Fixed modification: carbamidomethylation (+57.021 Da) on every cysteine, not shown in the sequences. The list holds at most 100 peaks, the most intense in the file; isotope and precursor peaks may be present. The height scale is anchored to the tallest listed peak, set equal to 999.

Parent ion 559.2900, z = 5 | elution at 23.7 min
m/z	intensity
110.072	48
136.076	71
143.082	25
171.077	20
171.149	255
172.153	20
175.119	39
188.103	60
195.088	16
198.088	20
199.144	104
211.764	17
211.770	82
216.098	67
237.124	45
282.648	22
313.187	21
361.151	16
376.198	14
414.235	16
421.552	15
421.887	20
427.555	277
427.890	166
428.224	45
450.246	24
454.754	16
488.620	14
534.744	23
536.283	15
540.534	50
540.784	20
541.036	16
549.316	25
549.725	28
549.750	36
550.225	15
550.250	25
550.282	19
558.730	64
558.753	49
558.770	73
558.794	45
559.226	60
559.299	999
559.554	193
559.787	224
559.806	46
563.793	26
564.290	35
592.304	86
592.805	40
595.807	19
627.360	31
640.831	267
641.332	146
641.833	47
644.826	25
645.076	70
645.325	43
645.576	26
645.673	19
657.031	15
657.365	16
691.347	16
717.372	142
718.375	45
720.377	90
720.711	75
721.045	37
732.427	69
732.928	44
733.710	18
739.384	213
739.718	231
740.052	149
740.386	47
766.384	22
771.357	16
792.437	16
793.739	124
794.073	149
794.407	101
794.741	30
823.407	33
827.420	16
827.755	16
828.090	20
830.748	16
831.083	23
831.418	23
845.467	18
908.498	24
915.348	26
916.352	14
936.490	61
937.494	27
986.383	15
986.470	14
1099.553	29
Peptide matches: {"VVNTYGPQTRPEGIPGSGHKPNSMLR": "99%"}
PTMs: none; Monoisotopic mass: 2791.4188 Da; Precursor error: -1.8 ppm; Share of listed intensity explained: 53%; From protein: MAP3K12-binding inhibitory protein 1 (MBIP, Q9NS73); Residues: 216-241; Order taken from the database: P7-I14, S17-H19, P21-L25
Fragment annotation: 175.119 is y1; 717.372 is y6; 845.467 is y7; 563.793 is y10^2; 376.198 is y10^3; 592.304 is y11^2; 640.831 is y12^2; 427.555 is y12^3; 720.377 is y20^3; 739.384 is y21^3; 793.739 is y22^3; 827.420 is y23^3; 199.144 is b2; 313.187 is b3; 414.235 is b4; 1099.553 is b10-17; 550.282 is b10-17^2; 691.347 is b13-18^2; 171.149 is a2; 188.103 is int NT-28; 195.088 is int GH; 198.088 is int NT-18; 216.098 is int NT; 564.290 is int PGSGHK; 110.072 is H immonium; 136.076 is Y immonium; 172.153 is a2+i; 427.890 is y12^3+i; 428.224 is y12^3+2i; 592.805 is y11^2+i; 641.332 is y12^2+i; 641.833 is y12^2+2i; 718.375 is y6+i; 720.711 is y20^3+i; 721.045 is y20^3+2i; 739.718 is y21^3+i; 740.052 is y21^3+2i; 740.386 is y21^3+3i; 794.073 is y22^3+i; 794.407 is y22^3+2i; 794.741 is y22^3+3i; 827.755 is y23^3+i; 828.090 is y23^3+2i

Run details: Species: Homo sapiens. Sample conditions: strain: U2OS; material: cells; extract: SUMO-modified peptides enriched; method: Q Exactive HF, fractionated; fraction: fraction 6. Digestion enzyme: trypsin. The method of fragmentation was HCD.